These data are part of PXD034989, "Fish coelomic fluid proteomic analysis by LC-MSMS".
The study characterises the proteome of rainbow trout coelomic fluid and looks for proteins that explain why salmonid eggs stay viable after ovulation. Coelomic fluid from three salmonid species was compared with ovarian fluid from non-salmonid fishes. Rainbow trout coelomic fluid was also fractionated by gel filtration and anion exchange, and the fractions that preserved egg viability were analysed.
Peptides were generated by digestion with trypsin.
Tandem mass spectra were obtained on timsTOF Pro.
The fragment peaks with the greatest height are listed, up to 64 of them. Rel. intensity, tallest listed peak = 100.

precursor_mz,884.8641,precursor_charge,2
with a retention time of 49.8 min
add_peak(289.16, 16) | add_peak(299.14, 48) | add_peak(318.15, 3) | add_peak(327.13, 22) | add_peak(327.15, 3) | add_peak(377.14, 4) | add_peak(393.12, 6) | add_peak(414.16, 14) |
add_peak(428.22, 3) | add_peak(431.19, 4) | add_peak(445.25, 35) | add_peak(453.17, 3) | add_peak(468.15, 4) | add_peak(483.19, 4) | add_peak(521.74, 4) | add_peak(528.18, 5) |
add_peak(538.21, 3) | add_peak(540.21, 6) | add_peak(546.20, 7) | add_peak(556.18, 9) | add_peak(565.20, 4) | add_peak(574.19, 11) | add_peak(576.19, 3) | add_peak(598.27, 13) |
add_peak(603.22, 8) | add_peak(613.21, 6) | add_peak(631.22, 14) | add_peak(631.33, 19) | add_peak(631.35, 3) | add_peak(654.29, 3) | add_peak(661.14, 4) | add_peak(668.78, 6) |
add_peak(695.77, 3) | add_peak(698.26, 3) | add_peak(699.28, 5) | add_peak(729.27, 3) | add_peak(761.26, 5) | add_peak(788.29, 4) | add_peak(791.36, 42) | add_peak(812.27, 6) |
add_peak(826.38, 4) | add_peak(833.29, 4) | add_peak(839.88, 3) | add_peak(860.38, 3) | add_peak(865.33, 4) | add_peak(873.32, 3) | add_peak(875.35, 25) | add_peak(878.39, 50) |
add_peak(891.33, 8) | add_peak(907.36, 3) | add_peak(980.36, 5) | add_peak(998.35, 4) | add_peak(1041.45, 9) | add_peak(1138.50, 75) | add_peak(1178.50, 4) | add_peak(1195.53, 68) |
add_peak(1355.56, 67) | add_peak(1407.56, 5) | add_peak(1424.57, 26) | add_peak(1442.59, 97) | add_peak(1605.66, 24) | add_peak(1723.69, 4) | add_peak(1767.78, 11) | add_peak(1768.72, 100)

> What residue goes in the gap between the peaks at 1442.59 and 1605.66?
Here the gap is 163.07, a match for tyrosine (Y) with its residue mass of 163.06.

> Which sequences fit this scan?
  YYSC(cam)GPYSC(cam)WGVNR: secure, 99%

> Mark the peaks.
1768.72 prec | 1442.59 y12 | 1138.50 y9 | 1195.53 y10 | 1355.56 y11 | 878.39 y7 | 299.14 a2 | 791.36 y6 | 445.25 y4 | 1424.57 y12-H2O | 1605.66 y13 | 327.13 b2 | 631.33 y5 | 289.16 y2 | 631.22 b5 | 414.16 b3 | 598.27 y10 2+ | 574.19 b4 | 1041.45 y8 | 556.18 b4-H2O | 891.33 b7 | 603.22 a5 | 546.20 a4 | 613.21 b5-H2O | 431.19 y7-NH3 2+ | 468.15 internal YSC(cam)G | 1178.50 y10-NH3 | 428.22 y4-NH3 | 860.38 y7-H2O | 873.32 b7-H2O

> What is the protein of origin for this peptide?
Fish-egg lectin-like (LOC113068355, A0A6P6MK53, Carassius auratus), residues 145 to 158 (shared; other genes: 8).

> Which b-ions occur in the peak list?
b2, b3, b4, b5 and b7.

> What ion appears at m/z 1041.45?
For m/z 1041.45, the assignment is y8: the last 8 residues (YSCWGVNR), charge 1+.